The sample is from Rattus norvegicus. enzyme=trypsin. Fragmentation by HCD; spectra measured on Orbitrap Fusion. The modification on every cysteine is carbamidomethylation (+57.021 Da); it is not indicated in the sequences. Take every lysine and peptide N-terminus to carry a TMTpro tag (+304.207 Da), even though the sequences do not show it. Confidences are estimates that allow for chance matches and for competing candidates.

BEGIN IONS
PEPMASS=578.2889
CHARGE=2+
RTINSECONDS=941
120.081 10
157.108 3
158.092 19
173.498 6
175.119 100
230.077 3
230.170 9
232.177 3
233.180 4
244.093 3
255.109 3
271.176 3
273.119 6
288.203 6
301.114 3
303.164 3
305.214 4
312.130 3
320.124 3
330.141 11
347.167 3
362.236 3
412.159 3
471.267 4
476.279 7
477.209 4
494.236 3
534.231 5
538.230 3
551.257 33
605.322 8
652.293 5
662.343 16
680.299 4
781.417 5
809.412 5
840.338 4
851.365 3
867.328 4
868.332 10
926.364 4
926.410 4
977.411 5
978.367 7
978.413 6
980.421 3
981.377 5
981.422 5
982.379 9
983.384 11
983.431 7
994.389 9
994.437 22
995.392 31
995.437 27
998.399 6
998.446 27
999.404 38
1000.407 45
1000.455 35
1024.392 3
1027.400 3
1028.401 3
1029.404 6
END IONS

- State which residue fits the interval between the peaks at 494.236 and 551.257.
  The gap comes to 57.021. The residue that fits is glycine (G), residue mass 57.021.

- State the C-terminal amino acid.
  R = arginine.

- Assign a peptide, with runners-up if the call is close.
  GNEGFGDR
Confidence: firm, 99%
Next best: none in contention

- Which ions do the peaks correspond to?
  175.119 -> y1, 551.257 -> y5, 158.092 -> y1-NH3, 662.343 -> b4, 330.141 -> y3-NH3, 120.081 -> imm(F), 605.322 -> b3, 476.279 -> b2, 273.119 -> y2-NH3, 809.412 -> b5, 534.231 -> y5-NH3, 781.417 -> a5, 477.209 -> y4-NH3, 305.214 -> tag ion, 680.299 -> y6, 157.108 -> y1-H2O, 362.236 -> b1, 347.167 -> y3, 301.114 -> int(NEG), 494.236 -> y4, 320.124 -> int(FGD)

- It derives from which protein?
  RB1-inducible coiled-coil protein 1 (Rb1cc1, D3ZHK4), residues 783 to 790.

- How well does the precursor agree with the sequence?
  The calculated m/z is 578.2893, so the error is -0.7 ppm.

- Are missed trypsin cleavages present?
  There are none.